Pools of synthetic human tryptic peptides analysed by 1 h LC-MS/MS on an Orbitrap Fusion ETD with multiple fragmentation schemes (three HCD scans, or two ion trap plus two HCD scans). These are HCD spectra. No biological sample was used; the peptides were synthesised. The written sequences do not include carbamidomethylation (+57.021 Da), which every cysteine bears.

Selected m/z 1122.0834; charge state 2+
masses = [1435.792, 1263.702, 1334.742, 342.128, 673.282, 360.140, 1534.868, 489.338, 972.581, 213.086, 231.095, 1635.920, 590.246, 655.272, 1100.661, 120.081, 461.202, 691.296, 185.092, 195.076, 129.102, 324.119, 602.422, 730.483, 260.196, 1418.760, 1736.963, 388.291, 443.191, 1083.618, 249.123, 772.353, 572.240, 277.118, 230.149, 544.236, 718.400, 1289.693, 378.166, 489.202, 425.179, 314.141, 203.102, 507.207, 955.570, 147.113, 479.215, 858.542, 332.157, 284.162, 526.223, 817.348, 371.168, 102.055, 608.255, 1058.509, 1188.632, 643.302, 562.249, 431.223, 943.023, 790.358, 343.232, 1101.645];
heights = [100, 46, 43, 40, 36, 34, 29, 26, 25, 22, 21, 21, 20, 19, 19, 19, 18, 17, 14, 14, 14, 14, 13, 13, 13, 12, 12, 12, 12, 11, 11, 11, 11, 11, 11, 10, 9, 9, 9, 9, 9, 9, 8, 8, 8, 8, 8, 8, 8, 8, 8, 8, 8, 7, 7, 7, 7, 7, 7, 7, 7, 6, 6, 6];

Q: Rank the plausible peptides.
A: ETEFTTVTAYQNQQITKLK - confident, 99%

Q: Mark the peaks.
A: a1 = 102.055, Imm-F = 120.081, y1-18 = 129.102, y1 = 147.113, a2 = 203.102, b2-18 = 213.086, internal TK = 230.149, b2 = 231.095, internal FT = 249.123, y2 = 260.196, internal EF = 277.118, b3-18 = 342.128, internal ITK = 343.232, b3 = 360.140, internal QNQ = 371.168, internal TEF = 378.166, y3 = 388.291, a4 = 479.215, b4-18 = 489.202, y4 = 489.338, b4 = 507.207, b5-18 = 590.246, y5 = 602.422, b5 = 608.255, b6-18 = 691.296, y12^2+ = 718.400, y6 = 730.483, b7-18 = 790.358, y7 = 858.542, y8-17 = 955.570, y8 = 972.581, y9-17 = 1083.618, y10 = 1263.702, y11 = 1334.742, y12-17 = 1418.760, y12 = 1435.792, y13 = 1534.868, y14 = 1635.920, y15 = 1736.963

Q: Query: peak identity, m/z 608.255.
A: m/z 608.255 is identified as b5, representing the first 5 residues (ETEFT), charge 1+.

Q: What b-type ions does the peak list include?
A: b2, b3, b4 and b5.

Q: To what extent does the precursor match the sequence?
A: Calculated m/z: 1122.0813; error: +1.8 ppm.

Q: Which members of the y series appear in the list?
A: y1, y2, y3, y4, y5, y6, y7, y8, y10, y11, y12, y13, y14 and y15.